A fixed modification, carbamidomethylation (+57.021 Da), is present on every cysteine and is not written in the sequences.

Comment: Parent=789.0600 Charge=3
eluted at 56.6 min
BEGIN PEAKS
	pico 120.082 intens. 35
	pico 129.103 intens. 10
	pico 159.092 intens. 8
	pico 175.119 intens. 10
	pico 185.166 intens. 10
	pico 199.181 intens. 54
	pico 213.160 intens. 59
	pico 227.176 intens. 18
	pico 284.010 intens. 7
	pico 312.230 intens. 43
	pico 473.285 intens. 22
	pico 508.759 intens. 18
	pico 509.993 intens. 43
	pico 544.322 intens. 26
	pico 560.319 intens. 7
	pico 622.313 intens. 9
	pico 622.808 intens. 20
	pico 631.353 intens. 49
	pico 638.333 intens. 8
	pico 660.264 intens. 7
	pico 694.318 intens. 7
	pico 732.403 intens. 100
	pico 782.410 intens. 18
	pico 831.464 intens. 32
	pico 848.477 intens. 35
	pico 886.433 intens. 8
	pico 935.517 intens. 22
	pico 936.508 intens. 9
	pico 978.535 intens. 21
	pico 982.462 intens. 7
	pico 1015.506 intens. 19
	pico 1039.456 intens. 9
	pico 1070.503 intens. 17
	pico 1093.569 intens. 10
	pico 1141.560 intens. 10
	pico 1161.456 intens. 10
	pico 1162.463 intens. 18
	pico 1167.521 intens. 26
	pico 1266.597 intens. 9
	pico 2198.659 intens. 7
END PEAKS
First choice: LIWDKDDPSAMDFVTSAANLR
Estimated probability: 0.99
Mods: none | Calculated monoisotopic mass: 2364.1420 Da | Precursor error: +6.8 ppm | Cleavages seen: 12 of 20 | Source protein: SUMO-activating enzyme subunit 2 (UBA2, Q9UBT2) | Species: Homo sapiens | Neutral mass: 2364.158 Da | Stretches of unproven order: W3-D7, P8-A10, N19-L20
Fragment assignments:
BEGIN PEAKS
	pico 120.082 intens. 35 <F immonium>
	pico 129.103 intens. 10 <n/a>
	pico 159.092 intens. 8 <W immonium>
	pico 175.119 intens. 10 <y1+>
	pico 185.166 intens. 10 <n/a>
	pico 199.181 intens. 54 <a2+>
	pico 213.160 intens. 59 <n/a>
	pico 227.176 intens. 18 <b2+>
	pico 284.010 intens. 7 <n/a>
	pico 312.230 intens. 43 <n/a>
	pico 473.285 intens. 22 <y4+>
	pico 508.759 intens. 18 <n/a>
	pico 509.993 intens. 43 <n/a>
	pico 544.322 intens. 26 <y5+>
	pico 560.319 intens. 7 <n/a>
	pico 622.313 intens. 9 <n/a>
	pico 622.808 intens. 20 <n/a>
	pico 631.353 intens. 49 <y6+>
	pico 638.333 intens. 8 <n/a>
	pico 660.264 intens. 7 <n/a>
	pico 694.318 intens. 7 <b12++>
	pico 732.403 intens. 100 <y7+>
	pico 782.410 intens. 18 <n/a>
	pico 831.464 intens. 32 <y8+>
	pico 848.477 intens. 35 <n/a>
	pico 886.433 intens. 8 <b7+>
	pico 935.517 intens. 22 <n/a>
	pico 936.508 intens. 9 <n/a>
	pico 978.535 intens. 21 <y9+>
	pico 982.462 intens. 7 <b18++>
	pico 1015.506 intens. 19 <n/a>
	pico 1039.456 intens. 9 <n/a>
	pico 1070.503 intens. 17 <n/a>
	pico 1093.569 intens. 10 <y10+>
	pico 1141.560 intens. 10 <b10+>
	pico 1161.456 intens. 10 <n/a>
	pico 1162.463 intens. 18 <n/a>
	pico 1167.521 intens. 26 <n/a>
	pico 1266.597 intens. 9 <n/a>
	pico 2198.659 intens. 7 <n/a>
END PEAKS

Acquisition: Biological source: Homo sapiens. Dissociation method: HCD.